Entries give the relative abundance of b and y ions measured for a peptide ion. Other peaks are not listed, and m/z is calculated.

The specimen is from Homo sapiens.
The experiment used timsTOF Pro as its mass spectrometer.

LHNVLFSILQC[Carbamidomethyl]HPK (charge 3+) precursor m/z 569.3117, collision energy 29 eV
244.166; 454 y2
251.150; 206 b2
365.193; 495 b3
381.224; 91 y3
448.245; 660 y7 2+
464.262; 520 b4
541.255; 405 y4
577.346; 726 b5
669.314; 429 y5
724.414; 405 b6
728.392; 91 y12 2+
782.398; 999 y6
811.446; 223 b7
895.482; 256 y7
924.530; 380 b8
982.514; 314 y8
1129.582; 83 y9
1341.735; 405 y11

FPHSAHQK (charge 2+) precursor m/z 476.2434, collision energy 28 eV
245.128; 999 b2
275.171; 407 y2
382.187; 871 b3
412.230; 534 y3
483.267; 581 y4
570.299; 941 y5
677.315; 441 b6
707.358; 639 y6
804.411; 256 y7
805.374; 256 b7

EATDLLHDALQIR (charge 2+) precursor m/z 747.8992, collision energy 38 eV
288.203; 226 y2
302.135; 164 b3
416.262; 198 y3
417.162; 561 b4
529.346; 144 y4
530.246; 540 b5
600.383; 568 y5
643.330; 308 b6
715.410; 862 y6
780.389; 212 b7
852.469; 999 y7
895.416; 356 b8
965.553; 459 y8
1078.637; 171 y9
1079.537; 356 b10
1207.595; 363 b11
1294.711; 68 y11

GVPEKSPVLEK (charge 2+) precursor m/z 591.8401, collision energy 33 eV
276.155; 592 y2
389.239; 276 y3
585.361; 894 y5
598.320; 276 b6
672.393; 329 y6
800.488; 999 y7
929.530; 302 y8
1026.583; 315 y9

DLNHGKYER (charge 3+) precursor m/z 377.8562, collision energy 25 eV
304.162; 999 y2
333.172; 824 b6 2+
395.204; 936 y6 2+
452.225; 919 y7 2+
467.225; 888 y3
537.242; 824 b5
595.320; 159 y4
652.341; 714 y5